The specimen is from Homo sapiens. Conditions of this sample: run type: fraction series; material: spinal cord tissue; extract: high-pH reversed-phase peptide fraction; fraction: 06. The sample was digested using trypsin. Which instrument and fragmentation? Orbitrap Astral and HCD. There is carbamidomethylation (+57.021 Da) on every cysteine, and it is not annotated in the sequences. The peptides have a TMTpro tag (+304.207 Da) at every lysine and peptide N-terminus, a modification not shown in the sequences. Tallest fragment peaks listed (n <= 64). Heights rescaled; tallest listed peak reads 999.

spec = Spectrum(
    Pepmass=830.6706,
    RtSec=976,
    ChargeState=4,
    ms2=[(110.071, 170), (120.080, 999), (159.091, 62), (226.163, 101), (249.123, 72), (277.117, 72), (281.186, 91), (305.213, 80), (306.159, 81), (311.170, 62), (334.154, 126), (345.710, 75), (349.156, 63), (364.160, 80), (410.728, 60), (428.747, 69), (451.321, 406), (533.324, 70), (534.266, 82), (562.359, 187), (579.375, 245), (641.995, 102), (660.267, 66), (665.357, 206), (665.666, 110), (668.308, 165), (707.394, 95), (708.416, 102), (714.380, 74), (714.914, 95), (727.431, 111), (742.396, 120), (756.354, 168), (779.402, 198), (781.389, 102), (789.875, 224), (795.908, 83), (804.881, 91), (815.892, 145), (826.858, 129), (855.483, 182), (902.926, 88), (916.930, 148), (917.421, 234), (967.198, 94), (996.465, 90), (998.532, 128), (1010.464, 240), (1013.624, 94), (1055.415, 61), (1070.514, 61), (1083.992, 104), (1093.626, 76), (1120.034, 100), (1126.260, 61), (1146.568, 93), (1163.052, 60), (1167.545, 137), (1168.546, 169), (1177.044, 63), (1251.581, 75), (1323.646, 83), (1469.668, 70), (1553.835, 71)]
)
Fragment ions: 451.32 -> y1; 226.16 -> y1^2; 579.38 -> y2; 708.42 -> y3; 855.48 -> y4; 665.36 -> b3; 1251.58 -> b8; 1469.67 -> b10; 916.93 -> b13^2; 562.36 -> y2-NH3; 345.71 -> y3-H2O^2; 534.27 -> b2-H2O; 1167.55 -> b17-H2O^2; 364.16 -> internal-HPE; 110.07 -> Imm-H; 120.08 -> Imm-F; 159.09 -> Imm-W; 305.21 -> intact tag
Sequence: CSLDQLDDAFHPEWFVSLFEQK, 90%
Modified residues: only the fixed ones; Formula: C140[13C]14H225N31[15N]4O44S; Theoretical neutral mass: 3318.6516 Da; Precursor error: +0.5 ppm; Matched intensity: 41%; Bond coverage: 8 of 21; Taxon: Homo sapiens